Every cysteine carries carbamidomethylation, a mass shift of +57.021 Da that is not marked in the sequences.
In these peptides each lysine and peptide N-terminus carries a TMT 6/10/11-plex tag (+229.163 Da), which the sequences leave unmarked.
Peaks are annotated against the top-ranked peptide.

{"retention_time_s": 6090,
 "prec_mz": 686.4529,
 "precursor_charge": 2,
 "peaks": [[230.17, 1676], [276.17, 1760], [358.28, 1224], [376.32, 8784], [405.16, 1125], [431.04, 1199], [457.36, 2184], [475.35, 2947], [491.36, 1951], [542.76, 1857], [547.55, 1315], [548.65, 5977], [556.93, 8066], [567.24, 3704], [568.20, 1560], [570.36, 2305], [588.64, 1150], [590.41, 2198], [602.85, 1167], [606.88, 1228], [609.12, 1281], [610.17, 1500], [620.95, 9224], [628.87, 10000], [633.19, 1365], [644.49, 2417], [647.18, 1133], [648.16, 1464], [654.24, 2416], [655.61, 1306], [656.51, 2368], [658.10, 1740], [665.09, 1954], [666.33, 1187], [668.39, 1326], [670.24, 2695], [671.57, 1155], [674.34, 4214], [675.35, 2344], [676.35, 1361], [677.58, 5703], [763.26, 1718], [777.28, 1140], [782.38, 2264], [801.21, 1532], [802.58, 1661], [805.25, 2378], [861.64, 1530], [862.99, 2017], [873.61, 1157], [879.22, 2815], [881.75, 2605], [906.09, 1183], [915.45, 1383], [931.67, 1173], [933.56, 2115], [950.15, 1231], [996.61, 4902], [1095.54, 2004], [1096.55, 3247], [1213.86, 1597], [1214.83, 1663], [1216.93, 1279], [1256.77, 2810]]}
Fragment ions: y1 +K = 376.32, y2 +N[Deamidated] = 491.36, y3 +V = 590.41, y5 +LV = 802.58, y6 +I = 915.45, b1 +Q = 358.28, b2 +V = 457.36, b3 +I = 570.36, b5 +LV = 782.38, b6 +V = 881.75, b7 +N[Deamidated] = 996.61, prec-H2O^2 = 677.58
Shortlist:
  QVILVVN[Deamidated]K: 99%
PTMs: deamidation on N7
Formula: C58[13C]8H116N12[15N]2O16
Precursor error: +0.7 ppm
Matched intensity: 24%
Bond coverage: 6 of 7
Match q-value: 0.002
Precursor neutral mass: 1370.891 Da
Residues whose order the peaks leave open: L4-V5

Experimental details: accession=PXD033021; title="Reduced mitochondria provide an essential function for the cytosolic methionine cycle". The sample under study is from Paratrimastix pyriformis. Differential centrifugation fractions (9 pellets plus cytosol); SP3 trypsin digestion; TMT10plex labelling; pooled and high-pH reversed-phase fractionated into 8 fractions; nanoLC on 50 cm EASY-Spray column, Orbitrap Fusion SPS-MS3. Experimental condition: material: cells; tmt channels: differential centrifugation subcellular fractions (LOPIT). The proteins were cleaved with trypsin. Fragment spectra were generated by CID and measured on Orbitrap Fusion. Fragments were measured at unit resolution, so match them within 0.5 m/z.